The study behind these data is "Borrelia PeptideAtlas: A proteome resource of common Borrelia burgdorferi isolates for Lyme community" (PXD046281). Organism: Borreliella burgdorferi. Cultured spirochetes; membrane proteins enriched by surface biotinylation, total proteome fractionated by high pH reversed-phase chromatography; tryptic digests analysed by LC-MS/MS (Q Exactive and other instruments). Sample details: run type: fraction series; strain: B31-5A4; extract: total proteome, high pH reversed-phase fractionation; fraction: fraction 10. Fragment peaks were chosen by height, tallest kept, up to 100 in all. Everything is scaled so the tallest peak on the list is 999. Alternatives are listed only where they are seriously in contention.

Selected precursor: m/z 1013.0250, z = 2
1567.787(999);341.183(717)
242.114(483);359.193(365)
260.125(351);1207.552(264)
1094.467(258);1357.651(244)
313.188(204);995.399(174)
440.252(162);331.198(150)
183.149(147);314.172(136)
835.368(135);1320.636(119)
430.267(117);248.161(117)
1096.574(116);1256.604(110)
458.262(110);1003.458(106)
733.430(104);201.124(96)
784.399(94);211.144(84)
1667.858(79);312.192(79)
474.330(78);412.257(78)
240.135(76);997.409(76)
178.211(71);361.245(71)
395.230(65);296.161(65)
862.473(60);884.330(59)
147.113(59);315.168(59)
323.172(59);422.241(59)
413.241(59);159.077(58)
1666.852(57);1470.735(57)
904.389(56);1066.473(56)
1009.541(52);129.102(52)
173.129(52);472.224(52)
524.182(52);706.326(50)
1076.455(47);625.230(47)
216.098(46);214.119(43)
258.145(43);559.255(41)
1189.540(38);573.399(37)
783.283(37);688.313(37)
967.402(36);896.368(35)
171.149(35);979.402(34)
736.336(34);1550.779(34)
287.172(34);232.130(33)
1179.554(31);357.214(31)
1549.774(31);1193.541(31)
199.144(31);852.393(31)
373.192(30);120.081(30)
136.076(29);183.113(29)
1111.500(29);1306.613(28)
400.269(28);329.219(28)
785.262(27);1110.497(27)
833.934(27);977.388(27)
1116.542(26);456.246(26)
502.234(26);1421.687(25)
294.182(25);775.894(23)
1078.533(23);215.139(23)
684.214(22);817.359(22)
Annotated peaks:
imm F: 120.08
y1-H2O: 129.10
y1: 147.11
b2: 159.08
internal VV-CO: 171.15
internal TV-CO: 173.13
internal TV-H2O: 183.11
internal PI-CO: 183.15
internal VV: 199.14
internal TV: 201.12
internal PI: 211.14
internal IT: 215.14
a3: 232.13
internal GTV-H2O: 240.14
b3-H2O: 242.11
y2: 248.16
internal GTV: 258.15
b3: 260.13
internal PIT-H2O: 294.18
internal PIT: 312.19
a4: 331.20
b4-H2O: 341.18
internal GTVV: 357.21
b4: 359.19
y3: 361.25
internal C(cam)VL: 373.19
a5: 430.27
b5-H2O: 440.25
b5: 458.26
internal PITC(cam): 472.22
y4: 474.33
internal EC(cam)VL: 502.23
internal C(cam)SFE: 524.18
internal PITC(cam)S: 559.26
y5: 573.40
internal PITC(cam)SF: 706.33
y6: 733.43
y13^2+: 784.40
y14^2+: 833.93
y7: 862.47
y8: 1009.54
y9: 1096.57
y10: 1256.60
y11: 1357.65
y12: 1470.74
y13-H2O: 1549.77
y13-H2O M+1: 1550.78
y13: 1567.79
y14: 1666.85
y14 M+1: 1667.86
Rank 1: TGTVVPITC(cam)SFEC(cam)VLITK
Certainty: very strong, 99%
PTMs: carbamidomethylation on C9 and carbamidomethylation on C13
Calculated mass: 2024.0322 Da
Error: +1.6 ppm
Matched intensity: 66%
Stretches of unproven order: T1-G2